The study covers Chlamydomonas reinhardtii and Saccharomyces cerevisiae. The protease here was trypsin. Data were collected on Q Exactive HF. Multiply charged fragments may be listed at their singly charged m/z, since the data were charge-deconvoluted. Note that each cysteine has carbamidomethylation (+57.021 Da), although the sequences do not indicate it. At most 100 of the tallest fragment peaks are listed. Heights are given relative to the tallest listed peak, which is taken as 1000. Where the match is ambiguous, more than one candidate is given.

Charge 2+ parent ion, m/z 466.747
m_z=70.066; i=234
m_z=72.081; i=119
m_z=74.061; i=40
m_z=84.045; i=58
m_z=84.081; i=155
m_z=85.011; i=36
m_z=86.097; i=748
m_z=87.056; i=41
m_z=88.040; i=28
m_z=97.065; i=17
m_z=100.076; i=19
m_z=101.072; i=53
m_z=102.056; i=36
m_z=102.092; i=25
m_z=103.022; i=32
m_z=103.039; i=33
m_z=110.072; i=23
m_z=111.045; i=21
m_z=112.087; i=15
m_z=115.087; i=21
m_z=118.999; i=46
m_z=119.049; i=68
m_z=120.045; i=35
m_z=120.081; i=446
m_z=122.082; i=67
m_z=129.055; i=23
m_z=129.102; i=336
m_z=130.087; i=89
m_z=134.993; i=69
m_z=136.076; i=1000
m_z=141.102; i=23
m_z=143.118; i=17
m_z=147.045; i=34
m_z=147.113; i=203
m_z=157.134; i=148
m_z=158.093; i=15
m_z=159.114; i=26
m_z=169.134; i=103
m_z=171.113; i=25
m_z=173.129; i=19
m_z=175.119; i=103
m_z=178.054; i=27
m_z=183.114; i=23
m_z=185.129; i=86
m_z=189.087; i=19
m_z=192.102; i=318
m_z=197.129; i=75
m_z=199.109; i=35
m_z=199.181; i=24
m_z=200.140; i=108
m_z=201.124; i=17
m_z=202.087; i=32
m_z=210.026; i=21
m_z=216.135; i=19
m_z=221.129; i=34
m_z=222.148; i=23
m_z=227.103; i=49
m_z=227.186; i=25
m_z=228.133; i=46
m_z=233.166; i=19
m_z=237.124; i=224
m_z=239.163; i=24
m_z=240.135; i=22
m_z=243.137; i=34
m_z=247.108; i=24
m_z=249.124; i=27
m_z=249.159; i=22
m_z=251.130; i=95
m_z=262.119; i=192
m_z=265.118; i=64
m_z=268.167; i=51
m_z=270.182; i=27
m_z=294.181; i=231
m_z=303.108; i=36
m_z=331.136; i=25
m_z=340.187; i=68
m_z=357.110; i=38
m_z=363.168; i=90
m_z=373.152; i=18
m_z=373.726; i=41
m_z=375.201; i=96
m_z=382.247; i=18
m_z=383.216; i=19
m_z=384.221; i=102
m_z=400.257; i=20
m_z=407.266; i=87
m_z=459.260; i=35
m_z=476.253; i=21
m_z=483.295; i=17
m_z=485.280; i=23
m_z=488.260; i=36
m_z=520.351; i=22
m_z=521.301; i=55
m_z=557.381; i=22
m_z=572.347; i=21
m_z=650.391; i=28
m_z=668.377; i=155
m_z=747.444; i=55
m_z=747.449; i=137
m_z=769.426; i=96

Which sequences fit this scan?
YTFNIFK
Estimated confidence: almost certain, 99%
Runners-up: none

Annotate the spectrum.
136.076 Y immonium, 86.097 L/I immonium, 120.081 F immonium, 129.102 y1-H2O, 294.181 y2, 237.124 a2, 147.113 y1, 262.119 internal-FN, 84.081 K-NH3 immonium, 668.377 y5, 200.140 internal-NI-CO, 769.426 y6, 375.201 internal-FNI, 363.168 internal-TFN, 130.087 y1-NH3, 407.266 y3, 265.118 b2, 228.133 internal-NI, 87.056 N immonium, 74.061 T immonium, 221.129 internal-TF-CO, 249.124 internal-TF, 247.108 b2-H2O, 476.253 internal-TFNI

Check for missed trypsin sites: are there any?
No.